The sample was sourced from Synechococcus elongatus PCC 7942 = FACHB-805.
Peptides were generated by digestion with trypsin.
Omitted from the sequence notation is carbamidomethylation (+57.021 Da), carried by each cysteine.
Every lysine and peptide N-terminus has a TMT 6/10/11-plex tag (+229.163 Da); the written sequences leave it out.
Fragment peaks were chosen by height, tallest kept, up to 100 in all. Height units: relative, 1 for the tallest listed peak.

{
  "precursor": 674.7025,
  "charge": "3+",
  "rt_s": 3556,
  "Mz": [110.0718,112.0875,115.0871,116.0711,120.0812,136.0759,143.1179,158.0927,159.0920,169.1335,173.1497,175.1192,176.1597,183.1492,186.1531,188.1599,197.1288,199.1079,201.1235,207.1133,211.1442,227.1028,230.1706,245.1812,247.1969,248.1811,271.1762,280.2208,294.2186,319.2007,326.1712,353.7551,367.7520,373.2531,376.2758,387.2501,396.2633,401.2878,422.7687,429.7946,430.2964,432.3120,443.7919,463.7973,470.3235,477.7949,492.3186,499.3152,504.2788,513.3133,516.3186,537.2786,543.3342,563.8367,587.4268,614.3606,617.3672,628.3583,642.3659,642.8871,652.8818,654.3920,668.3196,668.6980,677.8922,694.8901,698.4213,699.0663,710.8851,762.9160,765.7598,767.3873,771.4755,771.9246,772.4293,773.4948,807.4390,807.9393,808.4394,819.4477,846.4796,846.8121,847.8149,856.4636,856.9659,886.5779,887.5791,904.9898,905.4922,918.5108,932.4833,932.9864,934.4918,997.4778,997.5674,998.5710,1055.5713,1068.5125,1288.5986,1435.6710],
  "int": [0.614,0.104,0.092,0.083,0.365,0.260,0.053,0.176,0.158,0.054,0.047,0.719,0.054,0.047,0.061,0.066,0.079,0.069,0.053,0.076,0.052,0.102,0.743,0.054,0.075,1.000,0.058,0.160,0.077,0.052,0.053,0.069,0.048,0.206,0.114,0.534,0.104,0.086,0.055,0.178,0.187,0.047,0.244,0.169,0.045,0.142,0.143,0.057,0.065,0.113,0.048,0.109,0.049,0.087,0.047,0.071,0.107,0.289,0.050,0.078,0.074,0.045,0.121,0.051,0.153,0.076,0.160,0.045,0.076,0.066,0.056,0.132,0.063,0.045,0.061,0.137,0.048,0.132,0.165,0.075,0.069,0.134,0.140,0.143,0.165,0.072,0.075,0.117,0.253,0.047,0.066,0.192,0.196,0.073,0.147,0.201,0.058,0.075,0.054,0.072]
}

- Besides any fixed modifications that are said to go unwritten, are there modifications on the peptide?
  None to report.

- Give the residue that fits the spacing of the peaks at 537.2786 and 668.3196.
  Difference 131.0410, in line with methionine (M) (residue mass 131.0405).

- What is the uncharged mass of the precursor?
  M = (m/z − 1.00728) × 3 = 2021.086 Da.

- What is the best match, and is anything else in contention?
  KFGYATEVMGASFR 0.99

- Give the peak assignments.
  - 230.1706: whole tag
- 175.1192: y1
- 120.0812: imm(F)
- 628.3583: b7^2
- 136.0759: imm(Y)
- 158.0927: y1-NH3
- 677.8922: b8^2
- 477.7949: b4^2
- 767.3873: y7
- 668.3196: y6
- 513.3133: b5^2
- 537.2786: y5
- 112.0875: imm(R-NH3)
- 396.2633: b3^2
- 563.8367: b6^2
- 294.2186: b1^2
- 1068.5125: y10
- 997.4778: y9
- 1435.6710: y13
- 762.9160: b10-H2O^2
- 772.4293: b10^2 M+1
- 1288.5986: y12
- 668.6980: precursor-H2O^3
- 807.4390: b11^2
- 367.7520: b2^2
- 587.4268: b1
- 771.9246: b10^2
Probable co-eluting peptide: KGELPPPEFSRPEVAAELIR, charge 4, m/z 674.14; its peaks: y3 401.2878, y7 771.4755, b3 773.4948, b4 886.5779, y9 997.5674